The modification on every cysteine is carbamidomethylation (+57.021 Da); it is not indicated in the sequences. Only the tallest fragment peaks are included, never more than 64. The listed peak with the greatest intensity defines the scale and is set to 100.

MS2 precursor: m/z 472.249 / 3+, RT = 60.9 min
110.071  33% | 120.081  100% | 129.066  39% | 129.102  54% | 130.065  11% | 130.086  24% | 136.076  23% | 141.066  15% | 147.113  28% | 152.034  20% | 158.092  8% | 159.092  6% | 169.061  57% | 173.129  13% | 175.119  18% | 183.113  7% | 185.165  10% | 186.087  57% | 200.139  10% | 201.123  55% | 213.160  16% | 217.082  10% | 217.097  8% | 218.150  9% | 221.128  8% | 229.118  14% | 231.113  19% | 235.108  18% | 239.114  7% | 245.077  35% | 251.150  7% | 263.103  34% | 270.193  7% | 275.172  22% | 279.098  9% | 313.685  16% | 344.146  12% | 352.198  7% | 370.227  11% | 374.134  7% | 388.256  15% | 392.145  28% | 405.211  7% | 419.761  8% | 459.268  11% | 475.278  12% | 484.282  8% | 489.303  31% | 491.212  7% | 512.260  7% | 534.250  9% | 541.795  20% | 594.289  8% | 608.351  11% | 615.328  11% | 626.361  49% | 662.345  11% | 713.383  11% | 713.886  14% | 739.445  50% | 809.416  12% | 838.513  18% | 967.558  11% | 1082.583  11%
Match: GQFDEVLHTIGAK 0.99
Modified residues: none
Matched intensity: 80%
Bonds covered: 11 of 12
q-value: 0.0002
Neutral mass: 1413.725 Da
Order not fixed by the main ion series: G1-Q2
Peak annotations: {"120.081": "F immonium", "169.061": "b2-NH3", "186.087": "b2", "201.123": "y2-NH3", "129.102": "y1-H2O", "739.445": "y7", "626.361": "y6", "129.066": "GA internal", "245.077": "DE internal", "263.103": "FD internal", "110.071": "H immonium", "489.303": "y5", "147.113": "y1", "392.145": "FDE internal", "130.086": "y1-NH3", "275.172": "y3", "541.795": "y10(2+)", "235.108": "FD-CO internal", "838.513": "y8", "313.685": "y6(2+)", "213.160": "VL internal", "388.256": "y4", "229.118": "EV internal", "344.146": "DEV internal", "475.278": "y9-H2O(2+)", "370.227": "y7(2+)", "967.558": "y9", "615.328": "y11(2+)", "608.351": "y6-H2O", "1082.583": "y10", "200.139": "y2-H2O", "185.165": "VL-CO internal", "217.082": "DE-CO internal", "218.150": "y2", "484.282": "y9(2+)", "158.092": "a2", "419.761": "y8(2+)", "239.114": "HT internal", "251.150": "LH internal", "374.134": "FDE-H2O internal", "352.198": "LHT internal", "491.212": "FDEV internal"}

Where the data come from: Digestion was done with trypsin. MS2 spectra: HCD, acquired on Orbitrap Exploris 480.